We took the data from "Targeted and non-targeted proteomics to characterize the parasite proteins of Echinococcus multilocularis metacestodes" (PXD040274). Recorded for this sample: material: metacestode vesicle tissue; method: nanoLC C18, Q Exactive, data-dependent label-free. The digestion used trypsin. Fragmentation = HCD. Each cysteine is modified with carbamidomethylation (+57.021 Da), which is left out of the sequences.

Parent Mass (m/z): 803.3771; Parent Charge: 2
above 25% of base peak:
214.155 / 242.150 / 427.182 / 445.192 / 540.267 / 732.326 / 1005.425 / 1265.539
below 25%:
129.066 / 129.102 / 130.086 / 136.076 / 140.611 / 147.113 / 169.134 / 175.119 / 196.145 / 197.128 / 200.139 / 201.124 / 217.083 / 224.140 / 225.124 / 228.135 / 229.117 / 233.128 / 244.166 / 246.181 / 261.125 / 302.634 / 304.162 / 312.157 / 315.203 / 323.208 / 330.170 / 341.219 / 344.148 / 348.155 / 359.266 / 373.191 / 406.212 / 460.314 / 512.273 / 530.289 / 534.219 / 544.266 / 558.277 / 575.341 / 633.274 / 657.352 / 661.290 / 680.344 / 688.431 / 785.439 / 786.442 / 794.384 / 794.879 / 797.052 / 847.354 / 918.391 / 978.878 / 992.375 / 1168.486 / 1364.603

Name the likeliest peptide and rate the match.
QIVPYSADAGGNEER - 99%

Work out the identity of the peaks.
* 175.12 = y1
* 304.16 = y2
* 661.29 = y6
* 732.33 = y7
* 847.35 = y8
* 918.39 = y9
* 1005.43 = y10
* 1168.49 = y11
* 1265.54 = y12
* 633.27 = y12++
* 1364.60 = y13
* 242.15 = b2
* 341.22 = b3
* 224.14 = b2-H2O
* 225.12 = b2-NH3
* 323.21 = b3-H2O
* 214.16 = a2
* 129.07 = internal AG
* 169.13 = internal VP-CO
* 197.13 = internal VP
* 233.13 = internal PY-CO
* 261.13 = internal PY
* 348.16 = internal PYS
* 534.22 = internal PYSAD
* 136.08 = Imm-Y

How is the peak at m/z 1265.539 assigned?
At m/z 1265.539 the ion is y12, which denotes the last 12 residues (PYSADAGGNEER), charge 1+.

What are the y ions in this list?
y1, y2, y6, y7, y8, y9, y10, y11, y12 and y13.